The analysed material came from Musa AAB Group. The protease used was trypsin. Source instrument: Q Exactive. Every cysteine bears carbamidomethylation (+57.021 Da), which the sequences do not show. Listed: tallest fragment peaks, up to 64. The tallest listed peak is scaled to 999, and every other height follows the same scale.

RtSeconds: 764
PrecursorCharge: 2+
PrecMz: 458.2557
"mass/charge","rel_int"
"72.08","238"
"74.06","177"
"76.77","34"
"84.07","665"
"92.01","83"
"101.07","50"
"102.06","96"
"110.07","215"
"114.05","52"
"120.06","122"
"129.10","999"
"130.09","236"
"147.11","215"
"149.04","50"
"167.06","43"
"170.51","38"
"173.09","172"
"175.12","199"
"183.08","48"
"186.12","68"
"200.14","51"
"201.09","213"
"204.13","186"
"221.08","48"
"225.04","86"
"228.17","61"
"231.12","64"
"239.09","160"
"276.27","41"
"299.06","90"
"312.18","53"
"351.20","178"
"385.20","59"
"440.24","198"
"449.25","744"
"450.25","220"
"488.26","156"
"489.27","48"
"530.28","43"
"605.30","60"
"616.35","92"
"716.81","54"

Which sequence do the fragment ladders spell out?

Precursor m/z = 458.2557, charge = 2+, neutral mass = 914.497 Da.

y series, read from the C-terminus, beginning at water plus a proton (19.018):
y1 147.11: +128.09 = K
y2 204.13: +57.02 = G
y3 351.20: +147.07 = F
y4 488.26: +137.06 = H
y5 616.35: +128.09 = K
How far from the last y ion to MH+? 299.15 = tentatively L/I + W, order unknown

From these steps alone: <gap 299.15>KHFGK.

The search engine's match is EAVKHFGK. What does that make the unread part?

299.15: EAV, 299.148 by calculation
The whole peptide comes to 914.497 Da, against 914.497 measured.

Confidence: 99%
Assigned peaks:
mz,ion
72.08,imm(V)
102.06,a1
110.07,imm(H)
129.10,y1-H2O
147.11,y1
173.09,a2
183.08,b2-H2O
186.12,y2-H2O
201.09,b2
204.13,y2
351.20,y3
385.20,b7^2+
449.25,prec-H2O^2+
488.26,y4
616.35,y5